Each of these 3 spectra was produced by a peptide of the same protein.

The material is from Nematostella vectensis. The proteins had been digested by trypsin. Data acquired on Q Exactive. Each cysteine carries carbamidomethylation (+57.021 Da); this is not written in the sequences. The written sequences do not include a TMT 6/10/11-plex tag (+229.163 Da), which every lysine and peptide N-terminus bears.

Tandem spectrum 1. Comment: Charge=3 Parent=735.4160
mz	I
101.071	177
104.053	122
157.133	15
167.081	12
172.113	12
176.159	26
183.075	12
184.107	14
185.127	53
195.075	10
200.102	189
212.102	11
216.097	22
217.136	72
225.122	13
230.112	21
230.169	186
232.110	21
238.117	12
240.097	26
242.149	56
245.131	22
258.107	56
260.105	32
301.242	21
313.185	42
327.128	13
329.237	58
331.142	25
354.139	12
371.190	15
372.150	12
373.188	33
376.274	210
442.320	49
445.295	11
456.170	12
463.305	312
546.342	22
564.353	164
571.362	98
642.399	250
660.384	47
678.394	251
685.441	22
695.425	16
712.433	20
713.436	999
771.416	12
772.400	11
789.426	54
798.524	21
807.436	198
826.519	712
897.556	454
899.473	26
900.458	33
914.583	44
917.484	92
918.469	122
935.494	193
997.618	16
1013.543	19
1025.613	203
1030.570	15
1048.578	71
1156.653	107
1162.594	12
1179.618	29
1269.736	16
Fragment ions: 101.07 immonium Q, 104.05 immonium M, 157.13 int. AL-CO, 185.13 int. AL, 200.10 int. AQ, 216.10 int. NT, 217.14 int. MI-CO, 230.11 int. QE-CO, 230.17 intact tag, 232.11 int. QM-CO, 240.10 int. QE-H2O, 242.15 int. IQ, 245.13 int. MI, 258.11 int. QE, 260.11 int. QM, 301.24 a1, 313.19 int. LAQ, 329.24 b1, 331.14 int. AQM, 354.14 int. QEN-H2O, 371.19 int. IQE, 372.15 int. QEN, 373.19 int. QMI, 376.27 y1, 442.32 b2, 445.30 y2-H2O, 463.31 y2, 546.34 y3-H2O, 564.35 y3, 571.36 b3, 642.40 b4, 660.38 y4-H2O, 678.39 y4, 685.44 a5, 695.43 b5-H2O, 713.44 b5, 789.43 y5-H2O, 798.52 a6, 807.44 y5, 826.52 b6, 897.56 b7, 917.48 y6-H2O, 918.47 y6-NH3, 935.49 y6, 997.62 a8, 1025.61 b8, 1030.57 y7-H2O, 1048.58 y7, 1156.65 b9, 1162.59 y8-NH3, 1179.62 y8, 1269.74 b10
Likeliest peptide: VIEAALAQMIQENTSK
Confidence: confident

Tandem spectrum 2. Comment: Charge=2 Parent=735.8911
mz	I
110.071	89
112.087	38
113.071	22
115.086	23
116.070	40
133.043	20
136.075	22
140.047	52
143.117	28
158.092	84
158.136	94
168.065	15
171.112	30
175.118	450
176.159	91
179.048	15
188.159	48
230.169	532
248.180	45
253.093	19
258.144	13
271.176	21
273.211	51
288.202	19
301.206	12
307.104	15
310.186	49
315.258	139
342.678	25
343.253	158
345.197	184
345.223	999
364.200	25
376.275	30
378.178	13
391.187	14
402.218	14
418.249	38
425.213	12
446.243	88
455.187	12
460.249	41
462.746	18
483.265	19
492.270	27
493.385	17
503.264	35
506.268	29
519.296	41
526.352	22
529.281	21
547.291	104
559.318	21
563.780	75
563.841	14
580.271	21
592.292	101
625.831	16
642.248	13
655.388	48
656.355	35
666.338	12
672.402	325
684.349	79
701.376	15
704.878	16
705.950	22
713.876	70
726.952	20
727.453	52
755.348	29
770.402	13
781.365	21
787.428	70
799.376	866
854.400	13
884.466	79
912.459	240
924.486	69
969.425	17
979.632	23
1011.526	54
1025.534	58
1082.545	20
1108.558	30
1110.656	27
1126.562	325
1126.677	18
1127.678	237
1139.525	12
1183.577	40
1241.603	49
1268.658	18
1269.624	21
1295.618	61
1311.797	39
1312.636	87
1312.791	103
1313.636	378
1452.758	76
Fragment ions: 110.07 immonium H, 112.09 immonium R-NH3, 143.12 int. GL-CO, 158.09 y1-NH3, 171.11 int. GL, 175.12 y1, 230.17 intact tag, 253.09 int. HD, 271.18 y2-NH3, 288.20 y2, 345.20 b1, 345.22 y3, 391.19 b5-H2O^2+, 418.25 a2, 446.24 b2, 455.19 int. TTHD, 460.25 y4, 462.75 y8^2+, 506.27 b7^2+, 519.30 a3, 529.28 b3-H2O, 547.29 b3, 559.32 y5, 563.78 b8^2+, 592.29 b9^2+, 656.36 a4, 666.34 b4-H2O, 672.40 y6, 684.35 b4, 770.40 y7-NH3, 781.37 b5-H2O, 787.43 y7, 799.38 b5, 884.47 a6, 912.46 b6, 924.49 y8, 1011.53 b7, 1025.53 y9, 1126.56 b8, 1183.58 b9
Likeliest peptide: DTTHDLVDGLR
Confidence: confident

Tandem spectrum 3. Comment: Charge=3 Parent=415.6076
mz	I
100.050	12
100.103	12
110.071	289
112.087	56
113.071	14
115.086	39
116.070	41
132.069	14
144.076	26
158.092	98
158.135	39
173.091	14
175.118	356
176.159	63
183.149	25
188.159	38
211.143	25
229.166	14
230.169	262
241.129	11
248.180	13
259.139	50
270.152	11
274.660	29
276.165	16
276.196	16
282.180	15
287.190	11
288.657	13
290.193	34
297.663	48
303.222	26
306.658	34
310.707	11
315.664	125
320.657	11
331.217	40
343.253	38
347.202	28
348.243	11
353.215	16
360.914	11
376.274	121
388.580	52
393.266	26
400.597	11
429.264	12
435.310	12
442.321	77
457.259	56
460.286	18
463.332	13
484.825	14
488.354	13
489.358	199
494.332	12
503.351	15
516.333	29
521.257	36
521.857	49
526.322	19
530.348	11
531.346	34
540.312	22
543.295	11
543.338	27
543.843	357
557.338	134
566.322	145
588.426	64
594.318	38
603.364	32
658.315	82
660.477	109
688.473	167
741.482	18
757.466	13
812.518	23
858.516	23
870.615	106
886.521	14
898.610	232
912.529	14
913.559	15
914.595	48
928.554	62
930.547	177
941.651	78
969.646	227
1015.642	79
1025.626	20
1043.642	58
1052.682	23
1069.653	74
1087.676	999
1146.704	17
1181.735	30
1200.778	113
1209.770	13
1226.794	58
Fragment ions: 112.09 immonium R-NH3, 158.09 y1-NH3, 175.12 y1, 230.17 intact tag, 259.14 y2-NH3, 276.17 y2, 282.18 int. PLA, 303.22 a1, 331.22 b1, 347.20 y3, 393.27 b3^2+, 460.29 y4, 540.31 y5-NH3, 557.34 y5, 660.48 a2, 688.47 b2, 870.62 a4, 898.61 b4, 914.60 y6, 941.65 a5, 969.65 b5, 1052.68 b6-H2O
Likeliest peptide: TKPLATR
Confidence: confident

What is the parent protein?
W2 domain-containing protein (NEMVEDRAFT_v1g218444, A7SW76).

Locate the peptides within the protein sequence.
VIEAALAQMIQENTSK (261-276), TKPLATR (760-766), DTTHDLVDGLR (918-928).

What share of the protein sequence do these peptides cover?
Residue count: 34 covered of 1229 total (3%).